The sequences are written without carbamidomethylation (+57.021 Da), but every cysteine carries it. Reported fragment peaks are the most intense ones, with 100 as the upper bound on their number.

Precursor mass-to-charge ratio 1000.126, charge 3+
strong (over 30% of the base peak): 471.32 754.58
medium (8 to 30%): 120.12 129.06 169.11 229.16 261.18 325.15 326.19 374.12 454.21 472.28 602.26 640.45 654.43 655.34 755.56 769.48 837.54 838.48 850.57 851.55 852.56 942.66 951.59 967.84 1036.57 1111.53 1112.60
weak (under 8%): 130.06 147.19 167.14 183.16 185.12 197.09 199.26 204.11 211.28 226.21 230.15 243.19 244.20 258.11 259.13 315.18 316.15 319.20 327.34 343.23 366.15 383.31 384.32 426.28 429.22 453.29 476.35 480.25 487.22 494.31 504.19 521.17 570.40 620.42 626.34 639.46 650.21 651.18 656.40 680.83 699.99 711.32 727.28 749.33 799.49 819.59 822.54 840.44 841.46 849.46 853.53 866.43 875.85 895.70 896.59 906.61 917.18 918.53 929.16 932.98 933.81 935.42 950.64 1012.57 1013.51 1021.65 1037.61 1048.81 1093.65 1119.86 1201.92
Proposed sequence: VEFDEEFSGAPVEGAGEEALT[Phospho]PSVPINK, 0.98
Modified residues: phosphorylation on T21
Molecular formula: C129H197N30O50P
Theoretical neutral mass: 2997.3532 Da
Matched intensity: 42%
Bond coverage: 10 of 27
Source protein: DNA topoisomerase 2-beta (TOP2B, Q02880)
Position in protein: 1272-1299
Taxon: Homo sapiens
Observed mass: 2997.356 Da
Stretches of unproven order: V1-E2, F3-E5, F7-A10, P11-V12, E13-T21, P22-S23, P25-I26
Explained peaks:
- Imm-F, 120.12
- y1-18, 129.06
- y1, 147.19
- b2, 229.16
- y2-18, 243.19
- y2, 261.18
- y4-18, 453.29
- y4, 471.32
- y4 iso1, 472.28
- y5, 570.40
- b5-18, 602.26
- b5, 620.42
- y6-18, 639.46
- y6-17 or y12-98^2+, 640.45
- b12^2+, 654.43
- b6, 749.33
- y7, 754.58
- y7 iso1, 755.56
- y8-98, 837.54
- y9-98, 950.64
- precursor-98^3+, 967.84
- y10-98, 1021.65
- b10, 1111.53
- b10 iso1, 1112.60

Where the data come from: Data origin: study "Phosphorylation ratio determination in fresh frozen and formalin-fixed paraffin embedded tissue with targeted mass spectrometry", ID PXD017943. The sample was sourced from Homo sapiens. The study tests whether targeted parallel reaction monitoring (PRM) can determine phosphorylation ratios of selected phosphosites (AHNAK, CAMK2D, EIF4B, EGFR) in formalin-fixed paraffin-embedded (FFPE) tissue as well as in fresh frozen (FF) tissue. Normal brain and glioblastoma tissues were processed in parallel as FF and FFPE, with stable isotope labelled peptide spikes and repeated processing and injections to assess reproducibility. The sample: material: fresh frozen brain tissue; clinical group: glioblastoma multiforme. Run on Orbitrap Fusion Lumos. MS2 resolution: low (0.5 m/z tolerance).